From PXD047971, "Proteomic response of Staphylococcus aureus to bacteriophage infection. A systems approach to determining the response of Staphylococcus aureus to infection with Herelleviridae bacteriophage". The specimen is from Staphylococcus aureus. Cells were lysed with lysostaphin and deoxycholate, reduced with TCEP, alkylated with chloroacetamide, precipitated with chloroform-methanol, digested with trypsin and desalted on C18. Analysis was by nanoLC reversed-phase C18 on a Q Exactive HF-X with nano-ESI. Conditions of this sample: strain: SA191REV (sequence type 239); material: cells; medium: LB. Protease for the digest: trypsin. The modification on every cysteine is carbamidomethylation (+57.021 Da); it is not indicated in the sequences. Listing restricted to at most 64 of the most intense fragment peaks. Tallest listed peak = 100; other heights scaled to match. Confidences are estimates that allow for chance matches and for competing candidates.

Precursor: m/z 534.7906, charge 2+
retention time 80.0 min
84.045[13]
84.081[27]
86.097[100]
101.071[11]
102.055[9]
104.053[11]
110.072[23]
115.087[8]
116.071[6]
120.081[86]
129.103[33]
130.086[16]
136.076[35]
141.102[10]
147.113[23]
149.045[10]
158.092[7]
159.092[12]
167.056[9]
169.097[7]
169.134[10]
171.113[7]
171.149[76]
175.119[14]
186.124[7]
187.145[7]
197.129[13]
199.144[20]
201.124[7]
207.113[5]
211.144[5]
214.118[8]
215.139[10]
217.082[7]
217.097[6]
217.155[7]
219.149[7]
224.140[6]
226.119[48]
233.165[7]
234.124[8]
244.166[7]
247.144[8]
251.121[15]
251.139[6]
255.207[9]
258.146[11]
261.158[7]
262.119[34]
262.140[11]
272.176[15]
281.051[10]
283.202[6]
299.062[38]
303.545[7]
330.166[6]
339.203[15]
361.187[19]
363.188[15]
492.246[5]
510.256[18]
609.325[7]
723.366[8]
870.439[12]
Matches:
1. VVFNVFTDK (confidence 0.99)
Mods: none
Elemental formula: C51H77N11O14
Monoisotopic mass: 1067.5651 Da
Share of listed intensity explained: 37%
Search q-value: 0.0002
Protein: Protein-ADP-ribose hydrolase (SAV0325, P67343)
Taxon: Staphylococcus aureus
Observed mass: 1067.567 Da
Order not fixed by the main ion series: none
Assignments: immonium K-NH3 = 84.081, immonium F = 120.081, y_1-H2O = 129.103, y_1-NH3 = 130.086, y_1 = 147.113, a_2 = 171.149, b_2 = 199.144, y_2 = 262.140, internal-VFN = 361.187, y_3 = 363.188, y_4-H2O = 492.246, y_4 = 510.256, y_5 = 609.325, y_6 = 723.366, y_7 = 870.439